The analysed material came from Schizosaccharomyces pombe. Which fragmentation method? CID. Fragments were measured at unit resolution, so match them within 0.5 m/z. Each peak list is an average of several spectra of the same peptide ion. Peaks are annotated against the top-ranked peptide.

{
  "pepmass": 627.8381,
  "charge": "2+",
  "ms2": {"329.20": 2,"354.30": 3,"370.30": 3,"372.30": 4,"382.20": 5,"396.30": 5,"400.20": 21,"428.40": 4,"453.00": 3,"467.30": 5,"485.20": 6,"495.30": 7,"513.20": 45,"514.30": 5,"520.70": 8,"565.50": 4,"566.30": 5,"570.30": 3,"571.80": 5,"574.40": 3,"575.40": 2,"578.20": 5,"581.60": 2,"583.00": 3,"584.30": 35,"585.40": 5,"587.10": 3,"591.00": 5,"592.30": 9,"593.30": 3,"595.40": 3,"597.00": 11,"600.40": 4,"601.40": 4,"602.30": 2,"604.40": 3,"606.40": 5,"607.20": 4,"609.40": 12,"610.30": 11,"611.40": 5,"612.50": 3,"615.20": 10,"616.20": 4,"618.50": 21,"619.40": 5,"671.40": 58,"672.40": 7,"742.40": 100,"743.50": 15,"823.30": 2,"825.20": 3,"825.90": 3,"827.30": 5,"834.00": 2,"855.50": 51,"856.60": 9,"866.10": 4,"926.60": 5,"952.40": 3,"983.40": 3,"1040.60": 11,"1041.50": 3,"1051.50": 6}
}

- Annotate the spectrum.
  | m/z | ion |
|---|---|
| 574.40 | y6 |
| 671.40 | y7 +P |
| 742.40 | y8 +A |
| 855.50 | y9 +I |
| 926.60 | y10 +A |
| 1040.60 | y12 +GG |
| 329.20 | b4 |
| 400.20 | b5 +A |
| 513.20 | b6 +I |
| 584.30 | b7 +A |
| 952.40 | b11 |
| 1051.50 | b12 +V |
| 382.20 | b5-H2O |
| 495.30 | b6-H2O |
| 566.30 | b7-H2O |
| 514.30 | b6 13C |
| 585.40 | b7 13C |
| 672.40 | y7 13C |
| 743.50 | y8 13C |
| 856.60 | y9 13C |
| 1041.50 | y12 13C |

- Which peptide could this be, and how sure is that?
  DVGGAIAPAAEVGK
ID confidence: 99%
Runners-up: -

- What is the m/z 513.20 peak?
  The m/z 513.20 peak is b6, meaning the first 6 residues (DVGGAI), charge 1+.

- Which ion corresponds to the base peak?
  mz=742.40; ion=y8; description=the last 8 residues (APAAEVGK), charge 1+